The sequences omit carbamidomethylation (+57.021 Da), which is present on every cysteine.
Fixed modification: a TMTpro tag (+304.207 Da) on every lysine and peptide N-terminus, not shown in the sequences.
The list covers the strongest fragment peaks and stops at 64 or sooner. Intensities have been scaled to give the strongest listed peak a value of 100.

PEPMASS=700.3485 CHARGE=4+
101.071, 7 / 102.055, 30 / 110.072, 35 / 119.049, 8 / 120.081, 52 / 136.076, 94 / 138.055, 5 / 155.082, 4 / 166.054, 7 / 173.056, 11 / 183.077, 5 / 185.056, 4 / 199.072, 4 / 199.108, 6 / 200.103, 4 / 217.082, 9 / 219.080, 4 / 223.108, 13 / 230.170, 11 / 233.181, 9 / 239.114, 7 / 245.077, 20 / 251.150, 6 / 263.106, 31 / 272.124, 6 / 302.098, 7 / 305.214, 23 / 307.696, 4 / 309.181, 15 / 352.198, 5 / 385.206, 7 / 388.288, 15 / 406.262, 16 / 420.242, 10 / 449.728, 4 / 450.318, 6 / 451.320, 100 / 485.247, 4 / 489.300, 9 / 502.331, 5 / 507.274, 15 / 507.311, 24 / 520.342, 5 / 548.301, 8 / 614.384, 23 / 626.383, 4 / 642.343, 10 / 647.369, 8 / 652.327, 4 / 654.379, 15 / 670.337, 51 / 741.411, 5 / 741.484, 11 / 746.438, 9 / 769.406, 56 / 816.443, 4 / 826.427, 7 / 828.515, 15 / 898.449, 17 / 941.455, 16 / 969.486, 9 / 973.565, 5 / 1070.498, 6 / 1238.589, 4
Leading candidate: TTFDEAM[Oxidation]ADLHTLSEDSYK
P(correct): 99%
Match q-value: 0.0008 | From protein: 14-3-3 protein sigma (SFN, P31947) | Position in protein: 196-214 | Precursor neutral mass: 2797.365 Da | Stretches of unproven order: M7-E15, D16-S17
Assigned peaks: [(102.055, "immonium E"), (110.072, "immonium H"), (120.081, "immonium F"), (136.076, "immonium Y"), (199.072, "int. SE-H2O"), (217.082, "int. SE"), (219.080, "int. AM[Oxidation]"), (239.114, "int. HT"), (245.077, "int. DE"), (251.150, "int. LH"), (305.214, "cleaved tag"), (307.696, "y2^2"), (352.198, "int. LHT"), (406.262, "b1"), (451.320, "y1"), (489.300, "b2-H2O"), (507.311, "b2"), (614.384, "y2"), (626.383, "a3"), (654.379, "b3"), (741.411, "a4"), (769.406, "b4"), (816.443, "y4"), (898.449, "b5"), (969.486, "b6"), (1238.589, "b9-CH4SO")]

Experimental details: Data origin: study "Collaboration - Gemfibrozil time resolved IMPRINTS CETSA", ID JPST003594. The analysed material came from Homo sapiens. Enzyme used for proteolysis: trypsin. Fragmentation by HCD; spectra measured on Q Exactive.